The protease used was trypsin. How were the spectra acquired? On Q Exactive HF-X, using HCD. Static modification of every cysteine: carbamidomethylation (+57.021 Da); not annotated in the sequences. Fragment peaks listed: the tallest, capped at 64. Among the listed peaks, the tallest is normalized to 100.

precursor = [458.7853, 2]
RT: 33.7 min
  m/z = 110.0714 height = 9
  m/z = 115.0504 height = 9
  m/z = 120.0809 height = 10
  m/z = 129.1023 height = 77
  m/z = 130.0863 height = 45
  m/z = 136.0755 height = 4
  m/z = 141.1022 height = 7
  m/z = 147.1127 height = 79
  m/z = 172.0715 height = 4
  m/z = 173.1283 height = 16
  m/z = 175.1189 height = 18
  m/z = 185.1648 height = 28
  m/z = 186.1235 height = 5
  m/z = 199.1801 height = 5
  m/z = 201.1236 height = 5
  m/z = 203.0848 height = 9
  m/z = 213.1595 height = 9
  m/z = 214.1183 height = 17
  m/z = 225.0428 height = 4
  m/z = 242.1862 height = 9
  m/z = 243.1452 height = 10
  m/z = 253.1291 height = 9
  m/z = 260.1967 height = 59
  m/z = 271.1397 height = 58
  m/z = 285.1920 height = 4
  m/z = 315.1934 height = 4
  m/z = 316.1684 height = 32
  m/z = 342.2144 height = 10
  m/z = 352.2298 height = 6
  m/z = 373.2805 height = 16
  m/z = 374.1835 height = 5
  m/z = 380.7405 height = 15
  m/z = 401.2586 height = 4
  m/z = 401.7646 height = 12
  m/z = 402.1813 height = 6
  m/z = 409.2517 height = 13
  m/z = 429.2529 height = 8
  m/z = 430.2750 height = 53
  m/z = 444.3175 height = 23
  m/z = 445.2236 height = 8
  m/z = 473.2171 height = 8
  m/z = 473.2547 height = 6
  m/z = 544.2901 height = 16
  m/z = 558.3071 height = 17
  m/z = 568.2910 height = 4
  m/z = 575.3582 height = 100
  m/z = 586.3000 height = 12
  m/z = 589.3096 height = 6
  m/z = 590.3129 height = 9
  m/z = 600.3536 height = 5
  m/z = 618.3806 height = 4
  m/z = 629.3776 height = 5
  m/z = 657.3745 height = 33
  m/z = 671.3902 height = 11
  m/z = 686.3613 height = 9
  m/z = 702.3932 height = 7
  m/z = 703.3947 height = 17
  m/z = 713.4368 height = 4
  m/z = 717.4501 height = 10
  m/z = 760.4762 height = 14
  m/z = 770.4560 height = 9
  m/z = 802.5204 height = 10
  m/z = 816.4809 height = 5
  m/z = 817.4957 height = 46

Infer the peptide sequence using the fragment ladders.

For precursor m/z 458.7853 and charge 2+: neutral mass 915.556 Da.

y series, read from the C-terminus, beginning at water plus a proton (19.018):
y1 147.1127: +128.0949 = K
y2 260.1967: +113.0840 = L/I
y3 373.2805: +113.0838 = L/I
y4 444.3175: +71.0370 = A
y5 575.3582: +131.0407 = M
y? 817.4957: +242.1375 = a gap consistent with E + L/I, or K + N
Last y ion to MH+: 99.07 = V

b series, read from the N-terminus, beginning at a proton (1.007):
b? 342.2144: +341.2071 = a gap of unknown composition
b? 473.2547: +131.0403 = M
b? 544.2901: +71.0354 = A
b? 657.3745: +113.0844 = L/I
b? 770.4560: +113.0815 = L/I
Beyond the last b ion, up to the whole peptide (MH+, less water): 128.10 = K

So far the sequence reads V[242.1375]MALLK, with masses in place of the unread parts. L = Leu or Ile.

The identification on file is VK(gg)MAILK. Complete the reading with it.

242.1375 Da is K(gg), whose residues add up to 242.138.
Whole peptide: calculated 915.558 Da, measured 915.556.

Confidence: very high
Fragment annotation:
mz,ion
575.3582,y5
147.1127,y1
129.1023,y1-H2O
260.1967,y2
817.4957,y6
130.0863,y1-NH3
657.3745,b5
316.1684,int. MAI
444.3175,y4
558.3071,int. K(gg)MAI
544.2901,b4
373.2805,y3
409.2517,y6^2+
342.2144,b2
242.1862,y2-H2O
203.0848,int. MA
770.4560,b6
429.2529,int. MAIL
445.2236,int. K(gg)MA
473.2547,b3
629.3776,a5
374.1835,int. K(gg)M